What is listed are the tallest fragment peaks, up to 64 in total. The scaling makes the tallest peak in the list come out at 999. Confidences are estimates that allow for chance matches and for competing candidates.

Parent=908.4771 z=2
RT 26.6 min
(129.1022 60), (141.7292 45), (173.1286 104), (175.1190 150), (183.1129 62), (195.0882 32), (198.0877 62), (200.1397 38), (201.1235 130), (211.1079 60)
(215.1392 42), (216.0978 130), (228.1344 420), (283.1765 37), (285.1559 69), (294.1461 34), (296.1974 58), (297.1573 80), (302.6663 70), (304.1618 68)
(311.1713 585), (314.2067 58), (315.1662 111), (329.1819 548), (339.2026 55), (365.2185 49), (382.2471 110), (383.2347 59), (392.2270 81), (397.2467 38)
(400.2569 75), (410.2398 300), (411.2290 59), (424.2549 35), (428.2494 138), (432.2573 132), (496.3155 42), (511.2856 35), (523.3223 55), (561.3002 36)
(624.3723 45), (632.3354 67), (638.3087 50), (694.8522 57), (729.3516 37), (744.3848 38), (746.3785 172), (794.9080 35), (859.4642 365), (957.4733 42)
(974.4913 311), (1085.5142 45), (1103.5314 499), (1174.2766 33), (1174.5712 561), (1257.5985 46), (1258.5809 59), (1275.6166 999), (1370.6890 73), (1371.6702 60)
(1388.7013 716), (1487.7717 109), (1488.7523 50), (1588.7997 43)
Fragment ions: 175.1190 is y1 +R; 304.1618 is y2 +E; 432.2573 is y3 +K; 561.3002 is y4 +E; 632.3354 is y5 +A; 746.3785 is y6 +N; 859.4642 is y7 +I; 974.4913 is y8 +D; 1103.5314 is y9 +E; 1174.5712 is y10 +A; 1275.6166 is y11 +T; 638.3087 is y11++; 1388.7013 is y12 +L; 694.8522 is y12++; 1487.7717 is y13 +V; 744.3848 is y13++; 1588.7997 is y14 +T; 794.9080 is y14++; 228.1344 is b2 +LN; 329.1819 is b3 +T; 428.2494 is b4 +V; 729.3516 is y6-NH3; 1085.5142 is y9-H2O; 1257.5985 is y11-H2O; 1258.5809 is y11-NH3; 1370.6890 is y12-H2O; 1371.6702 is y12-NH3; 211.1079 is b2-NH3; 311.1713 is b3-H2O; 410.2398 is b4-H2O; 411.2290 is b4-NH3; 523.3223 is b5-H2O; 624.3723 is b6-H2O; 200.1397 is a2; 400.2569 is a4; 173.1286 is internal TV-CO; 183.1129 is internal TV-H2O; 198.0877 is internal NT-H2O; 201.1235 is internal TV; 215.1392 is internal LT; 216.0978 is internal NT; 296.1974 is internal TVL-H2O; 297.1573 is internal NTV-H2O; 314.2067 is internal TVL; 315.1662 is internal NTV
Candidate peptides: {"LNTVLTAEDINAEKER": "confident"}
Precursor error: +1.2 ppm
Bonds covered: 14 of 15
Organism: Echinococcus multilocularis

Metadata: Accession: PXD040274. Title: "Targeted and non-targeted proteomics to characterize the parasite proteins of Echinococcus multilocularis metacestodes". Source organism: Echinococcus multilocularis. Conditions of this sample: material: metacestode vesicle tissue; method: nanoLC C18, Q Exactive, data-dependent label-free. Digest: trypsin. Dissociation method: HCD.